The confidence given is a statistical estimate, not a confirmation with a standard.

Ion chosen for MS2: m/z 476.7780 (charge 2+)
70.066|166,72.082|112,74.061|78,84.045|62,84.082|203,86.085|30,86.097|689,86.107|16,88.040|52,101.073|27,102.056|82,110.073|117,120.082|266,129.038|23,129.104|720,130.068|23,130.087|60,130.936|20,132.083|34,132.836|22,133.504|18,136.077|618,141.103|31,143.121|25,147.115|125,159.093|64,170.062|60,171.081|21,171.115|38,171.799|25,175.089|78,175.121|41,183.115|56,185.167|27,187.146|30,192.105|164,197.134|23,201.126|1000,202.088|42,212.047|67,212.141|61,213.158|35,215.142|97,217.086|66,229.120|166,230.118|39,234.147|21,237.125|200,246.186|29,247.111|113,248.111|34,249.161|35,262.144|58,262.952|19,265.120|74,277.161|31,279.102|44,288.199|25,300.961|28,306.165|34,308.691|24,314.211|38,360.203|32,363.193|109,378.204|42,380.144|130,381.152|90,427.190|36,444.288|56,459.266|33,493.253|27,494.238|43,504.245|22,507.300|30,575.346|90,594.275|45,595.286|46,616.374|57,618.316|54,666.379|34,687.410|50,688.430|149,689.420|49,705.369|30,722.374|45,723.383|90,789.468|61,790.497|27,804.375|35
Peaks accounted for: y1 147.12, y2 262.14, y3 363.19, y5 575.35, y6 688.43, y7 789.47, b2 265.12, b3 378.20, y1-H2O 129.10, y1-NH3 130.09, b2-H2O 247.11, b4-H2O 459.27, a2 237.13, int. TLV 314.21, Imm-V 72.08, Imm-T 74.06, Imm-K-NH3 84.08, Imm-L/I 86.10, Imm-D 88.04, Imm-Y 136.08
Interpretation: YTLVITDK - moderate, 75%

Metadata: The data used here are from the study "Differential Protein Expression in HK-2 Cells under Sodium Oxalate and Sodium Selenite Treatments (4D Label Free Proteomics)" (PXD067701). Sampled organism(s): Homo sapiens. Sample conditions: strain: HK-2; material: cells; treatment: sodium oxalate. Protein cleavage by trypsin. Spectra were acquired by HCD fragmentation; the instrument was Q Exactive.